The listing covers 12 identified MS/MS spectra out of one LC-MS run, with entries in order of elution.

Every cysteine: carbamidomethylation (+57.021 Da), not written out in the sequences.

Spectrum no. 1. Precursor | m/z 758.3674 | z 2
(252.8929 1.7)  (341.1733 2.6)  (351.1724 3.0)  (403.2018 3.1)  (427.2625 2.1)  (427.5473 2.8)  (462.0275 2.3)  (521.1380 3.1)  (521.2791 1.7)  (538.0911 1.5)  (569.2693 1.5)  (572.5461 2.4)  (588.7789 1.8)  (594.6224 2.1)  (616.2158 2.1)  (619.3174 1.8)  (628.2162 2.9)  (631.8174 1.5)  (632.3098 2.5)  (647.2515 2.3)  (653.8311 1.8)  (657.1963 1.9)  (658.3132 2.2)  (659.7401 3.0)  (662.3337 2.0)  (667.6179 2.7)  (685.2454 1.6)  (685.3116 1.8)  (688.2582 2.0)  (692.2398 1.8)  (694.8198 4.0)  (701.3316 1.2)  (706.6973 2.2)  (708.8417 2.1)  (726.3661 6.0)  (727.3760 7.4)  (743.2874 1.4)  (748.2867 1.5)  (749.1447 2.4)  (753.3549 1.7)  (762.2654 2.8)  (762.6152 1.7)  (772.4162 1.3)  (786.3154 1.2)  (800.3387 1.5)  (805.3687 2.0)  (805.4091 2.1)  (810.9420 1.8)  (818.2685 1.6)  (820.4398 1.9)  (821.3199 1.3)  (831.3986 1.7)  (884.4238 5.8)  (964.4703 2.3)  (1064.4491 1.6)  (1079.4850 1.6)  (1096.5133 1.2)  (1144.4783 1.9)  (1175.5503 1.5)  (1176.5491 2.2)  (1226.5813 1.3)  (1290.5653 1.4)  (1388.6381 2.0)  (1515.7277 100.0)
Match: KPDYQPGM(+15.99)ELHGK (strong)
Modifications: oxidation on M8; Mass error: +1.0 ppm; Share of listed intensity explained: 50%; Backbone bonds with an ion: 4 of 12; Organism: Caulobacter vibrioides; Observed mass: 1514.720 Da
Peak annotations:
b_5: 632.31
b_12++: 685.31
parent-CH4SO++: 726.37
y_8: 884.42
b_10: 1175.55
y_11-CH4SO: 1226.58
y_11: 1290.57
parent: 1515.73

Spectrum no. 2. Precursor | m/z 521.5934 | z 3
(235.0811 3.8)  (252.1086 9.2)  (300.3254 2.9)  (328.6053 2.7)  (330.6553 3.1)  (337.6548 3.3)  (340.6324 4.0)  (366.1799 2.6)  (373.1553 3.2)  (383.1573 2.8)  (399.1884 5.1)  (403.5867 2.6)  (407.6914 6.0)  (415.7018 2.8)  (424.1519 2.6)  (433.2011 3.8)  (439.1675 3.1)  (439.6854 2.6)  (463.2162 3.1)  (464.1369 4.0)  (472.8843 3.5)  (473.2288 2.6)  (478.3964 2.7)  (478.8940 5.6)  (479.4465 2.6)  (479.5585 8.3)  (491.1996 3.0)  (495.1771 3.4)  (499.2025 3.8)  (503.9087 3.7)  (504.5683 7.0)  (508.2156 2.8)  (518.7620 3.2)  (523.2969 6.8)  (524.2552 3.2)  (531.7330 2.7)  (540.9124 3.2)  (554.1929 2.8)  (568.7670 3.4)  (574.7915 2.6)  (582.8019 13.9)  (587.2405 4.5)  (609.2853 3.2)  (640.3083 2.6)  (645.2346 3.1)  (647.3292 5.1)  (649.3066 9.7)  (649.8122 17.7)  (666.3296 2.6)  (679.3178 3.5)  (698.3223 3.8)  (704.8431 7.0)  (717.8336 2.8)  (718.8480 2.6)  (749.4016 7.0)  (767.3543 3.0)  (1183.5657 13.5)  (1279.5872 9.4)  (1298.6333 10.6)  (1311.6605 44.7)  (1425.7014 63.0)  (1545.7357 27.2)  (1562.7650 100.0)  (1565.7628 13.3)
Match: HNFGMARPEGYRK (very strong)
Modifications: none; Mass error: +0.7 ppm; Share of listed intensity explained: 51%; Backbone bonds with an ion: 6 of 12; Organism: Caulobacter vibrioides; Observed mass: 1561.758 Da
Peak annotations:
b_2-NH3: 235.08
b_2: 252.11
b_7++: 407.69
b_4-NH3: 439.17
y_4: 523.30
y_10++: 582.80
b_5: 587.24
y_11-H2O++: 647.33
y_12-NH3++: 704.84
y_11: 1311.66
y_12: 1425.70
parent: 1562.77

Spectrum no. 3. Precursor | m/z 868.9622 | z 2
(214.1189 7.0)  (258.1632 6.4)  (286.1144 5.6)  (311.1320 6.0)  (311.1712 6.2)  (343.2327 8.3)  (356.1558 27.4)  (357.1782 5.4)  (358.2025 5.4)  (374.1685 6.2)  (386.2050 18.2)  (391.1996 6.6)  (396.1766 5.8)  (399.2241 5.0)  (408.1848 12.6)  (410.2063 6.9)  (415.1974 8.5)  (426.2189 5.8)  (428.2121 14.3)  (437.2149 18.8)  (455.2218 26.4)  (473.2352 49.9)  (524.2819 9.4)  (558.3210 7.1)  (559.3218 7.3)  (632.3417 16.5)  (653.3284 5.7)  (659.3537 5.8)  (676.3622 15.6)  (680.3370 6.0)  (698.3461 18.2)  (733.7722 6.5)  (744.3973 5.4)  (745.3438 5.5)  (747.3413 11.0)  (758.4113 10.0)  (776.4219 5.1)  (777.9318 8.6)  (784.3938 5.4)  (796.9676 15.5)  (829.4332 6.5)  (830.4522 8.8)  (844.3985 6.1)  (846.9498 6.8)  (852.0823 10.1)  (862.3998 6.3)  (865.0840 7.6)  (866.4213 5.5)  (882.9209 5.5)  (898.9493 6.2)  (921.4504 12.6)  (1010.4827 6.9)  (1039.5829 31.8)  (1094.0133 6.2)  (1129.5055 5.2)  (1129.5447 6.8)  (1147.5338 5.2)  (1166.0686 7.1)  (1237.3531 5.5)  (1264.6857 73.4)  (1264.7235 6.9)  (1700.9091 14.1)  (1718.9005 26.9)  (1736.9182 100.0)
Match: GGAVTSPQPLAEASGAPVK (strong)
Modifications: none; Mass error: -0.4 ppm; Share of listed intensity explained: 48%; Backbone bonds with an ion: 8 of 18; Organism: Caulobacter vibrioides; Observed mass: 1735.910 Da
Peak annotations:
y_3: 343.23
b_5: 386.21
int SPQP: 410.21
b_6-H2O: 455.22
b_6: 473.24
y_6: 558.32
y_14++: 676.36
b_8-H2O: 680.34
b_8: 698.35
y_8: 758.41
y_16++: 776.42
y_9: 829.43
y_11: 1039.58
y_13: 1264.69
parent: 1736.92

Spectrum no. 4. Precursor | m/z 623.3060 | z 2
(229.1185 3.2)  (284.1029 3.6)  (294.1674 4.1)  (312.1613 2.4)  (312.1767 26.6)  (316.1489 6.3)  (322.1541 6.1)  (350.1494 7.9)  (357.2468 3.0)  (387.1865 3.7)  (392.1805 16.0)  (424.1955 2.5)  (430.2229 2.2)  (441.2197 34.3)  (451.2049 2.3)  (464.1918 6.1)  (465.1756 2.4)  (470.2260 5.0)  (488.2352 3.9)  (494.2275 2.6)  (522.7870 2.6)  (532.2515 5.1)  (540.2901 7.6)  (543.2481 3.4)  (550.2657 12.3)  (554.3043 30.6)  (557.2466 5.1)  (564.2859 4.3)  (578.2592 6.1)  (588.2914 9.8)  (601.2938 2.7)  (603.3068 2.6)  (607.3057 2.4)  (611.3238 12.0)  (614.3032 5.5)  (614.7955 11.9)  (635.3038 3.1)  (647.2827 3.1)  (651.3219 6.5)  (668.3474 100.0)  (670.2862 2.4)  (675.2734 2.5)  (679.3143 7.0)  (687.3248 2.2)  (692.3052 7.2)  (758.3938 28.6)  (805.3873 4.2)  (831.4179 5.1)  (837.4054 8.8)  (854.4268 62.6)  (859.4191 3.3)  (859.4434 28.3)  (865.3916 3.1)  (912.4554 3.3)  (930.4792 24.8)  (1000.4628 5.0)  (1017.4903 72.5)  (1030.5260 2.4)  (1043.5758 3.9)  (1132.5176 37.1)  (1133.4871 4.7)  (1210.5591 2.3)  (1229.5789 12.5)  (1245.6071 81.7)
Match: LDYWNIEHR (very strong)
Modifications: none; Mass error: +2.9 ppm; Share of listed intensity explained: 71%; Backbone bonds with an ion: 7 of 8; Organism: Caulobacter vibrioides; Observed mass: 1244.597 Da
Peak annotations:
b_2: 229.12
y_2-H2O: 294.17
y_2: 312.18
int YW-CO: 322.15
int YW: 350.15
b_3: 392.18
y_3-NH3: 424.20
y_3: 441.22
int YWN: 464.19
int DYW: 465.18
a_4: 550.27
y_4: 554.30
b_4: 578.26
parent-H2O++: 614.30
parent-NH3++: 614.80
y_5-NH3: 651.32
y_5: 668.35
b_5-NH3: 675.27
b_5: 692.31
b_6: 805.39
y_6-NH3: 837.41
y_6: 854.43
y_7-NH3: 1000.46
y_7: 1017.49
y_8: 1132.52
parent: 1245.61
Probably co-isolated: SDIATFAIDHR/2 at m/z 623.32, with b_3 316.15, b_4 387.19, b_5 488.24, y_4 540.29, y_5 611.32, b_6 635.30, y_6 758.39, y_7 859.44, y_8 930.48

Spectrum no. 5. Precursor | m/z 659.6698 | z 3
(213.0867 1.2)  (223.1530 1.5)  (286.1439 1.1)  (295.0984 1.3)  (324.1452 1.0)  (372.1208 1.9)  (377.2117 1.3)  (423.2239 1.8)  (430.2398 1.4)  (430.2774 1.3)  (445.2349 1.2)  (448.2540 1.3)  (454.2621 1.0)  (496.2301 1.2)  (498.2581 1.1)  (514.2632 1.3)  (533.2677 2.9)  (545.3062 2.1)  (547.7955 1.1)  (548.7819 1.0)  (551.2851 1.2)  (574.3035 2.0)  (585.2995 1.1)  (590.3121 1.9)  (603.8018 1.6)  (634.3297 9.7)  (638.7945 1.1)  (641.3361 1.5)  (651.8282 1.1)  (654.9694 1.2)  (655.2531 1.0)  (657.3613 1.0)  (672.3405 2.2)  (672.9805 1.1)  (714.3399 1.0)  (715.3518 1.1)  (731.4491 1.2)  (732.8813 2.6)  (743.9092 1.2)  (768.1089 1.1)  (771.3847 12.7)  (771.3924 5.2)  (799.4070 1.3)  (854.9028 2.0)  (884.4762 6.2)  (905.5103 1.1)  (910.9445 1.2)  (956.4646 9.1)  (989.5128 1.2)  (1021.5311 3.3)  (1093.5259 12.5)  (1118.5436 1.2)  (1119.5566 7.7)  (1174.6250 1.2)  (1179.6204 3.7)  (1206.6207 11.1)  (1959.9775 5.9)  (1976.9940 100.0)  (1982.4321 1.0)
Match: LREDAELEHIHWATTR (very strong)
Modifications: none; Mass error: +0.6 ppm; Share of listed intensity explained: 67%; Backbone bonds with an ion: 9 of 15; Organism: Caulobacter vibrioides; Observed mass: 1975.988 Da
Peak annotations:
y_3: 377.21
y_4-H2O: 430.24
y_4: 448.25
int HWAT: 496.23
b_4: 514.26
b_5: 585.30
b_10++: 603.80
y_5: 634.33
b_11++: 672.34
b_6: 714.34
y_6: 771.39
y_7: 884.48
b_8: 956.46
y_8: 1021.53
b_9: 1093.53
b_10: 1206.62
parent: 1976.99

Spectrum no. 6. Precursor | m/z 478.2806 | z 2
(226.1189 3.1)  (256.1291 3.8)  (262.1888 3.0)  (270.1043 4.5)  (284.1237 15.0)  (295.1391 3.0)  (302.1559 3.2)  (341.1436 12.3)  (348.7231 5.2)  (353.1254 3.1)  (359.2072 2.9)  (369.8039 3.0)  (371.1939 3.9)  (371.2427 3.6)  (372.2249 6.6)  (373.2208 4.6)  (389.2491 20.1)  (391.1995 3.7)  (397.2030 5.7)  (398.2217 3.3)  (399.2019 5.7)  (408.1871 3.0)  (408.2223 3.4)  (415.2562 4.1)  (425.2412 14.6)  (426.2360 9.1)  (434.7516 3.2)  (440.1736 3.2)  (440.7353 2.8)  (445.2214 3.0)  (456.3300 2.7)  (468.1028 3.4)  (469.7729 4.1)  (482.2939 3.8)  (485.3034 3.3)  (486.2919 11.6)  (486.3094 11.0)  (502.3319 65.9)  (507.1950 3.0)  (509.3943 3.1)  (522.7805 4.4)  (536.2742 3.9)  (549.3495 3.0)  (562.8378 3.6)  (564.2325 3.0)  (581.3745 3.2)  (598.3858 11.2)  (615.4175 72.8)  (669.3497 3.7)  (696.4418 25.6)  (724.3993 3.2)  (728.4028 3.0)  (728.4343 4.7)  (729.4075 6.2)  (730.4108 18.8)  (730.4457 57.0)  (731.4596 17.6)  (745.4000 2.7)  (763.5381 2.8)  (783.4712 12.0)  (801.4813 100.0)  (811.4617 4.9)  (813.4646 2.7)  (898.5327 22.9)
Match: GPADLLTLR (very strong)
Modifications: none; Mass error: -3.3 ppm; Share of listed intensity explained: 61%; Backbone bonds with an ion: 6 of 8; Organism: Caulobacter vibrioides; Observed mass: 954.547 Da
Peak annotations:
b_3: 226.12
int PAD: 284.12
b_4: 341.14
y_3-H2O: 371.24
y_3-NH3: 372.22
y_3: 389.25
parent-NH3++: 469.77
y_4-NH3: 485.30
y_4: 502.33
y_5-NH3: 598.39
y_5: 615.42
y_6: 730.45
y_7-H2O: 783.47
y_7: 801.48
y_8: 898.53

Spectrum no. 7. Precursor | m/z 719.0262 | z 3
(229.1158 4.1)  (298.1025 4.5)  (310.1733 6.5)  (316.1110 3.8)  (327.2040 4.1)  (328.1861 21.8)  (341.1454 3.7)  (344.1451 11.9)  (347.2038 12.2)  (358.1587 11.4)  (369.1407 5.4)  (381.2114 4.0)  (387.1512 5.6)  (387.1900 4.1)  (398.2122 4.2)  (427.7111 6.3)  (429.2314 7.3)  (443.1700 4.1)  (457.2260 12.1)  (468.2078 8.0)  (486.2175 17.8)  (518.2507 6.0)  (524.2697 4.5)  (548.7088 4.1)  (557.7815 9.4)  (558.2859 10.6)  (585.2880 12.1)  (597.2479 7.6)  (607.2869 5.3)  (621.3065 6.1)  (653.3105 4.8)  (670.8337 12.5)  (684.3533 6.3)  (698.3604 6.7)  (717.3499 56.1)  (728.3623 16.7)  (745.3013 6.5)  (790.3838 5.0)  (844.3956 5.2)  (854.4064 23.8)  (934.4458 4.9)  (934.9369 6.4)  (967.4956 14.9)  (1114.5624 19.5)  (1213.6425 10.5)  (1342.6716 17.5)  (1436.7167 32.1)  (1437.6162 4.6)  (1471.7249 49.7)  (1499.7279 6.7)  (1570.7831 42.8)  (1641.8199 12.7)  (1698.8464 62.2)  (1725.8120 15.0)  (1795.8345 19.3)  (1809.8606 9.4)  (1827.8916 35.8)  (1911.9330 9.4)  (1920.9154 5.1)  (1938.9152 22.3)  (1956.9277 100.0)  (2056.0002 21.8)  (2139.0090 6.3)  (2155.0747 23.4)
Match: VVEEGAVEEVFLHPASDTAR (very strong)
Modifications: none; Mass error: -1.2 ppm; Share of listed intensity explained: 71%; Backbone bonds with an ion: 14 of 19; Organism: Caulobacter vibrioides; Observed mass: 2154.057 Da
Peak annotations:
int VE: 229.12
int EEG-H2O: 298.10
b_3-H2O: 310.17
int EEG: 316.11
b_3: 328.19
y_3: 347.20
int VEE: 358.16
int EEGA: 387.15
y_8++: 427.71
a_4: 429.23
b_4: 457.23
y_10++: 557.78
y_10++ isotope: 558.29
b_6: 585.29
b_7: 684.35
y_7: 717.35
y_8: 854.41
y_9: 967.50
y_10: 1114.56
y_11: 1213.64
y_12: 1342.67
y_13: 1471.72
y_14: 1570.78
y_15: 1641.82
y_16: 1698.85
y_17-H2O: 1809.86
y_17: 1827.89
y_18-H2O: 1938.92
y_18: 1956.93
y_19: 2056.00
parent: 2155.07

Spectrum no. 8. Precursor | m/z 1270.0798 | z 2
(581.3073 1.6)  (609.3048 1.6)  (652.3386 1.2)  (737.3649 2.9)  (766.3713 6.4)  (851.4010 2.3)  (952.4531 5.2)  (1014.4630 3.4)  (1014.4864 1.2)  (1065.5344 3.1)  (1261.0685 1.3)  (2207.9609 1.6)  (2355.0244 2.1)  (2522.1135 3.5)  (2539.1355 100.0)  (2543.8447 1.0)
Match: AIFGGYQNYDDETLWNYEGGVK (strong)
Modifications: none; Mass error: +4.4 ppm; Share of listed intensity explained: 96%; Backbone bonds with an ion: 10 of 21; Organism: Caulobacter vibrioides; Observed mass: 2538.145 Da
Peak annotations:
a_6: 581.31
b_6: 609.30
y_6: 652.34
b_7: 737.36
y_7: 766.37
b_8: 851.40
y_8: 952.45
b_9: 1014.46
y_9: 1065.53
parent-H2O++: 1261.07
y_19: 2207.96
y_20: 2355.02
parent: 2539.14

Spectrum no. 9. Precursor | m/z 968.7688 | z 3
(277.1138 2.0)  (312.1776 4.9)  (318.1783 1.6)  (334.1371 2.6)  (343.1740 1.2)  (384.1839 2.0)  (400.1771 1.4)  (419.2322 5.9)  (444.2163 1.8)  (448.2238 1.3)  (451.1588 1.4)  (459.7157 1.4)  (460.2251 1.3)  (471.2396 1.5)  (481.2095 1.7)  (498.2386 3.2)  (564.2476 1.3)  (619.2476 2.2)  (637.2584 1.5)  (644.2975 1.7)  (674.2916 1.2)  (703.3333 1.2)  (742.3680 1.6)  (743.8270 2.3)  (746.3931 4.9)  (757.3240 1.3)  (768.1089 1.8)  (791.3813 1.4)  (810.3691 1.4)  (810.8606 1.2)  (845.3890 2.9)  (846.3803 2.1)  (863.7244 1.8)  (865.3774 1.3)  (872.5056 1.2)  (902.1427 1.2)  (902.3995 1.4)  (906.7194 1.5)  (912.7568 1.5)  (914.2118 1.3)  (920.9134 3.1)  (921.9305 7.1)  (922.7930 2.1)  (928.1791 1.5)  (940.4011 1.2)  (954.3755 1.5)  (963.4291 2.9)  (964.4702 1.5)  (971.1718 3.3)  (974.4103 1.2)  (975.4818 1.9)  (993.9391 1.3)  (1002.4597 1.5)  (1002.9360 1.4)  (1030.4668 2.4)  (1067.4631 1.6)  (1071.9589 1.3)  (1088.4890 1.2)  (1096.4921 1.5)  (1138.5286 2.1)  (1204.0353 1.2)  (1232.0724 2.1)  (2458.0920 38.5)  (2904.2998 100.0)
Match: IGFEPWDGYPNGGQTFYGSSFVADHR (strong)
Modifications: none; Mass error: -3.2 ppm; Share of listed intensity explained: 64%; Backbone bonds with an ion: 8 of 25; Organism: Caulobacter vibrioides; Observed mass: 2903.285 Da
Peak annotations:
y_2: 312.18
b_3: 318.18
int GFE: 334.14
y_4-NH3: 481.21
y_4: 498.24
int PWDGY: 619.25
b_7: 845.39
b_8: 902.40
y_9: 975.48
y_19++: 1030.47
y_10: 1138.53
y_22: 2458.09
parent: 2904.30

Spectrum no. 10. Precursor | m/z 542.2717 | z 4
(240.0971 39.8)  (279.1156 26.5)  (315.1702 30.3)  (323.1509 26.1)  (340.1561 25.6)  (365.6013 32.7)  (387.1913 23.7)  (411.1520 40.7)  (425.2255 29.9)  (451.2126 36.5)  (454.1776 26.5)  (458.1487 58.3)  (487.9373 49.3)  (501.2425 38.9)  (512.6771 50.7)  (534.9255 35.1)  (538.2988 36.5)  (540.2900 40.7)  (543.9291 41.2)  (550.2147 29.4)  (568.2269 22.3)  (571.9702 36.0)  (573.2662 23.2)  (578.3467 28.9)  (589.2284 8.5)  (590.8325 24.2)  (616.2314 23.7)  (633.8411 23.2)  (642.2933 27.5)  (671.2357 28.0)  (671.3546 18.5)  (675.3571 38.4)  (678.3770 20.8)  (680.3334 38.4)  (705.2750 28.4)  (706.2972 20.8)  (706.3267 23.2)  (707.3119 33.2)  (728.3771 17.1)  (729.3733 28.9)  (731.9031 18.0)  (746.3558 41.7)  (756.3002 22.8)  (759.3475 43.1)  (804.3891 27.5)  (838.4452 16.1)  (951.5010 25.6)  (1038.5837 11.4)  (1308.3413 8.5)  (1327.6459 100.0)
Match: AGGHMNHPVSVQLYHLFMK (very strong)
Modifications: none; Mass error: -4.0 ppm; Share of listed intensity explained: 28%; Backbone bonds with an ion: 10 of 18; Organism: Caulobacter vibrioides; Observed mass: 2165.058 Da
Peak annotations:
b_4: 323.15
y_3: 425.23
b_9++: 451.21
b_5: 454.18
y_12+++: 487.94
y_4: 538.30
y_8++: 540.29
b_6-H2O: 550.21
b_6: 568.23
y_5: 675.36
b_7: 705.28
b_14++: 746.36
y_7: 951.50

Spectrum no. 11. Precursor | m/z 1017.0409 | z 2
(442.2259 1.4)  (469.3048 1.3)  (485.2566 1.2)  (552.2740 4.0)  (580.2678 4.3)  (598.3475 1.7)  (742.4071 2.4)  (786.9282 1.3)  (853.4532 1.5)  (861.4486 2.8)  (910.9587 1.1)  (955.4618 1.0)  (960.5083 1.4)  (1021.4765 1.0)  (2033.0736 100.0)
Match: LVDDHPLAVSIMPLIEDR (strong)
Modifications: none; Mass error: +0.5 ppm; Share of listed intensity explained: 94%; Backbone bonds with an ion: 6 of 17; Organism: Caulobacter vibrioides; Observed mass: 2032.067 Da
Peak annotations:
a_5: 552.27
b_5: 580.27
y_6: 742.41
y_14-H2O++: 786.93
y_15++: 853.45
b_8: 861.45
y_16++: 910.96
b_9: 960.51
parent: 2033.07

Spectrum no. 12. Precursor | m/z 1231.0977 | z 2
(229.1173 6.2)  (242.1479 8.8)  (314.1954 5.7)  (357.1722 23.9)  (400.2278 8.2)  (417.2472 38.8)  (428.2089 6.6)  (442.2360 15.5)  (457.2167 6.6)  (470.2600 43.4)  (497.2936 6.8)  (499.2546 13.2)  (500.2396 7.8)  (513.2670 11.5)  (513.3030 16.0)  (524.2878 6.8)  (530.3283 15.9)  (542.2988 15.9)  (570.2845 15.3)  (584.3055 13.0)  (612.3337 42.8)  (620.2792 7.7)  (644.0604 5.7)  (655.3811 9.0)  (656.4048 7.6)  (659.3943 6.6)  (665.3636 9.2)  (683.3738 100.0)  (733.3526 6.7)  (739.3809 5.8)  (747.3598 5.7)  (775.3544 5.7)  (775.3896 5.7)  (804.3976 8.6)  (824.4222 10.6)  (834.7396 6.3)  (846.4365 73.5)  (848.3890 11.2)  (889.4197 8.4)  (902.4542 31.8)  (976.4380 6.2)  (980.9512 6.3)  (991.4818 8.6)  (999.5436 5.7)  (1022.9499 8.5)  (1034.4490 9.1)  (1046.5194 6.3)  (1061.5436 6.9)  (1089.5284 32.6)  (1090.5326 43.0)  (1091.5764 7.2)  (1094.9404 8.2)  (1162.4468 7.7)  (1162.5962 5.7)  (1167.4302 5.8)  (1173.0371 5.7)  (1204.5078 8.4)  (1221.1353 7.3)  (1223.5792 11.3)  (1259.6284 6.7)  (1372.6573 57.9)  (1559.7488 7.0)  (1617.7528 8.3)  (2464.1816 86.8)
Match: LDAAVAAAYGWPDGLTDDEILER (strong)
Modifications: none; Mass error: -0.0 ppm; Share of listed intensity explained: 49%; Backbone bonds with an ion: 9 of 22; Organism: Caulobacter vibrioides; Observed mass: 2460.181 Da
Peak annotations:
b_2: 229.12
int AAV: 242.15
y_3: 417.25
b_5: 470.26
y_4-NH3: 513.30
y_4: 530.33
b_7: 612.33
b_8-H2O: 665.36
b_8: 683.37
b_9: 846.44
y_7: 889.42
a_11: 1061.54
b_11: 1089.53
b_11 isotope: 1090.53
y_12: 1372.66

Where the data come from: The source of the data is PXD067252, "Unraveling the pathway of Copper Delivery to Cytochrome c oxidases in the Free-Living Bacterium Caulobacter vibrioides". Sample from Caulobacter vibrioides NA1000. Conditions of this sample: strain: NA1000; material: whole cells. Proteolysis was carried out with trypsin. What were the spectra measured on? timsTOF Pro.